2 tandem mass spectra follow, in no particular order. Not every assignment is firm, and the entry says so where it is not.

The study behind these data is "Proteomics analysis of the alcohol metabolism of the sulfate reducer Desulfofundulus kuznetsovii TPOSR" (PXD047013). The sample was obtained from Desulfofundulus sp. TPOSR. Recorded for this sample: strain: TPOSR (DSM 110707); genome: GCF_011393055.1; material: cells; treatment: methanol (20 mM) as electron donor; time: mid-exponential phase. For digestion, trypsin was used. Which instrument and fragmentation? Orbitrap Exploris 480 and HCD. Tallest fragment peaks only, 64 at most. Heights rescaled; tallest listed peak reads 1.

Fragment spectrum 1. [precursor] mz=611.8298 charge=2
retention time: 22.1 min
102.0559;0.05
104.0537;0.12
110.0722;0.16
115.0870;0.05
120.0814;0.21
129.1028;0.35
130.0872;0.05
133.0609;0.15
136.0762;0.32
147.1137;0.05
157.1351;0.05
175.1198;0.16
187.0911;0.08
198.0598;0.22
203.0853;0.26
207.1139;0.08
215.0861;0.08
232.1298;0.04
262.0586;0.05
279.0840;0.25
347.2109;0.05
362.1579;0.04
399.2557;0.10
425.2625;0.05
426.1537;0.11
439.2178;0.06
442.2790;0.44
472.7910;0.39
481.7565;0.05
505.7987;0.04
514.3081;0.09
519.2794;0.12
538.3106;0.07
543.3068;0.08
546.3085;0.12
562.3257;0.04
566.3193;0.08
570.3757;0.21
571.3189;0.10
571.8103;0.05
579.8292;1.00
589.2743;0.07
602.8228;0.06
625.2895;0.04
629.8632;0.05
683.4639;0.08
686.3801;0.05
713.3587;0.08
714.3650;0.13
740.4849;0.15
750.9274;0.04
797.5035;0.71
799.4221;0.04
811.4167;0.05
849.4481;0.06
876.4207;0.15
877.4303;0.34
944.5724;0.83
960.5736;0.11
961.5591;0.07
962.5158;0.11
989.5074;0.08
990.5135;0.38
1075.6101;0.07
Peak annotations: 175.1198 -> y1 | 442.2790 -> y4 | 570.3757 -> y5 | 683.4639 -> y6 | 740.4849 -> y7 | 797.5035 -> y8 | 399.2557 -> y8^2 | 944.5724 -> y9 | 472.7910 -> y9^2 | 546.3085 -> y10^2 | 279.0840 -> b2 | 426.1537 -> b3 | 514.3081 -> y10-CH4SO^2 | 215.0861 -> b2-CH4SO | 362.1579 -> b3-CH4SO | 579.8292 -> p-CH4SO^2 | 602.8228 -> p-H2O^2 | 104.0537 -> imm. M | 120.0814 -> imm. F
Plausible peptides:
1. MM[Oxidation]FGGIKPGLR 55%
2. M[Oxidation]MFGGIKPGLR 45%

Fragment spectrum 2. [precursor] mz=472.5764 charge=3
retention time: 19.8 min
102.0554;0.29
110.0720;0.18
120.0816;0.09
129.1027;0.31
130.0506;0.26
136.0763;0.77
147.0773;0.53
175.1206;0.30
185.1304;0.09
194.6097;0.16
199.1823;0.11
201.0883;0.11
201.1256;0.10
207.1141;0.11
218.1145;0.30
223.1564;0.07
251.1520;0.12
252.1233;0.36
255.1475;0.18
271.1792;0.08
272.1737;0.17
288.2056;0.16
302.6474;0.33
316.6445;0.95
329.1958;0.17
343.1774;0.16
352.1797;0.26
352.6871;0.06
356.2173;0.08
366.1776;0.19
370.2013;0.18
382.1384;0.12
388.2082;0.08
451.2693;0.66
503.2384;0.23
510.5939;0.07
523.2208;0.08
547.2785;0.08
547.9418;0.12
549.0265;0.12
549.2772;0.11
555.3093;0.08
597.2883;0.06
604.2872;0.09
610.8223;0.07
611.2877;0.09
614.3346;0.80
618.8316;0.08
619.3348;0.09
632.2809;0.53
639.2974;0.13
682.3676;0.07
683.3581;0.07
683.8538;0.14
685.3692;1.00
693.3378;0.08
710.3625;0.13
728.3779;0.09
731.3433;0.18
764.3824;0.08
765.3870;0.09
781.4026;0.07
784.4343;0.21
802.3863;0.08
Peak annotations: 175.1206 -> y1 | 288.2056 -> y2 | 451.2693 -> y3 | 614.3346 -> y4 | 685.3692 -> y5 | 784.4343 -> y6 | 251.1520 -> b2 | 388.2082 -> b3 | 194.6097 -> b3^2 | 503.2384 -> b4 | 252.1233 -> b4^2 | 632.2809 -> b5 | 316.6445 -> b5^2 | 731.3433 -> b6 | 366.1776 -> b6^2 | 802.3863 -> b7 | 271.1792 -> y2-NH3 | 370.2013 -> b3-H2O | 223.1564 -> a2 | 604.2872 -> a5 | 382.1384 -> internal HDE | 102.0554 -> imm. E | 110.0720 -> imm. H | 136.0763 -> imm. Y
Plausible peptides:
1. HIHDEVAYYIR 75%
2. HLHDEVAYYIR 20%